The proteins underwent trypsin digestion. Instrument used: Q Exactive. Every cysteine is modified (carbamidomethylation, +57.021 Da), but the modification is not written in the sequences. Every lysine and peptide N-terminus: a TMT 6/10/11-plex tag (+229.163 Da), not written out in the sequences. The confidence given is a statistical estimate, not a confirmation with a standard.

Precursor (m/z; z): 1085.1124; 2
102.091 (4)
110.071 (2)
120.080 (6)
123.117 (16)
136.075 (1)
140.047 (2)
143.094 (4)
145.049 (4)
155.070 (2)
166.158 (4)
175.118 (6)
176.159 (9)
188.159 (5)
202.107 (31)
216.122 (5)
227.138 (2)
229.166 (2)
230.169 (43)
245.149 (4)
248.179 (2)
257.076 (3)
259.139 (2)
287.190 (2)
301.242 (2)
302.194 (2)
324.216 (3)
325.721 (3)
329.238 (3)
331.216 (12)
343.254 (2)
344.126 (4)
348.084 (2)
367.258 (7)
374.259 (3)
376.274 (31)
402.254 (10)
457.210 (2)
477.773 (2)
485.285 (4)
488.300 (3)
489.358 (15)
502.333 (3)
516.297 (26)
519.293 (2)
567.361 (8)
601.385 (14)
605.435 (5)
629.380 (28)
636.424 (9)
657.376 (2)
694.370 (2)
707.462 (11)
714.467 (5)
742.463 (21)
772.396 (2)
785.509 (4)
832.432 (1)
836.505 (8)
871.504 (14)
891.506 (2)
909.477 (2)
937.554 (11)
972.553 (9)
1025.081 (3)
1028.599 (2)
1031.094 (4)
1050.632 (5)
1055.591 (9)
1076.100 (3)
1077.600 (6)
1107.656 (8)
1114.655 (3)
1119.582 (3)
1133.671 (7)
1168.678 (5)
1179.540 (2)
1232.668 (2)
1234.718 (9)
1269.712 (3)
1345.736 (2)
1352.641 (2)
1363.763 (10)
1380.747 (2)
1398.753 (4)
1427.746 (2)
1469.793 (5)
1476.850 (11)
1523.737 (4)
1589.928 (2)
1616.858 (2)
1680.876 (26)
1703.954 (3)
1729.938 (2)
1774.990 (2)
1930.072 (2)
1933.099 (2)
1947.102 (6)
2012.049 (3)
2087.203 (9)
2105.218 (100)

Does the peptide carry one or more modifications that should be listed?
Yes, report oxidation on M8.

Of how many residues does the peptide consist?
15 residues long.

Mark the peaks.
{"120.08": "F immonium", "230.17": "intact tag", "331.22": "b1", "374.26": "a2", "376.27": "y1", "402.25": "b2", "488.30": "a3", "489.36": "y2", "516.30": "b3", "601.39": "a4", "629.38": "b4", "636.42": "y3", "707.46": "y4", "714.47": "a5", "742.46": "b5", "836.51": "y5", "871.50": "b6", "937.55": "y6", "972.55": "b7", "1050.63": "y7", "1055.59": "b8-CH4SO", "1076.10": "p-H2O++", "1119.58": "b8", "1133.67": "y8-CH4SO", "1168.68": "b9-CH4SO", "1232.67": "b9", "1234.72": "y9-CH4SO", "1269.71": "b10-CH4SO", "1363.76": "y10-CH4SO", "1469.79": "b12-CH4SO", "1476.85": "y11-CH4SO", "1589.93": "y12-CH4SO", "1616.86": "b13-CH4SO", "1680.88": "b13"}

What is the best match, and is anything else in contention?
TANIIETM[Oxidation]ITEAFLK 99%